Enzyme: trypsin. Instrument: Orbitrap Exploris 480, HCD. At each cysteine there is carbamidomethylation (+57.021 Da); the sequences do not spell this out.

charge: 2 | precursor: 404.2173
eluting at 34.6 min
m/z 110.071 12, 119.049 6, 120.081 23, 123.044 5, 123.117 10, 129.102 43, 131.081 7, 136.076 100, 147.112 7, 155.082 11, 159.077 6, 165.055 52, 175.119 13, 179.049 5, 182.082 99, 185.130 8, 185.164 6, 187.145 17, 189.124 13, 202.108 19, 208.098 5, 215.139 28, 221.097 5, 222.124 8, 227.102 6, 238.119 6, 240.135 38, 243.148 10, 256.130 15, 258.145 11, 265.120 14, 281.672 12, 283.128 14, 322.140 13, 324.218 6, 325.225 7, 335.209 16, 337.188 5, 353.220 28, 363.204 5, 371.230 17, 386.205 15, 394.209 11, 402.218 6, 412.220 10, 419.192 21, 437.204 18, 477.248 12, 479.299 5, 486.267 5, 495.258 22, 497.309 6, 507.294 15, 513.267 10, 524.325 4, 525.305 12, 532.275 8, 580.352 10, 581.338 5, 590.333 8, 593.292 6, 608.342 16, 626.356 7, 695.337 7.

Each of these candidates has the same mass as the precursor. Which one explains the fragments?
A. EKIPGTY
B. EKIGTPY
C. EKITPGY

A.

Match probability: 0.90
Matched peaks: 131.08: int GT-CO | 136.08: imm(Y) | 155.08: int PG | 159.08: int GT | 182.08: y1 | 238.12: int PGT-H2O | 240.14: b2-H2O | 256.13: int PGT | 258.15: b2 | 265.12: y2-H2O | 283.13: y2 | 322.14: y3-H2O | 353.22: b3-H2O | 371.23: b3 | 419.19: y4-H2O | 437.20: y4 | 497.31: a5 | 507.29: b5-H2O | 525.31: b5 | 532.28: y5-H2O | 608.34: b6-H2O | 626.36: b6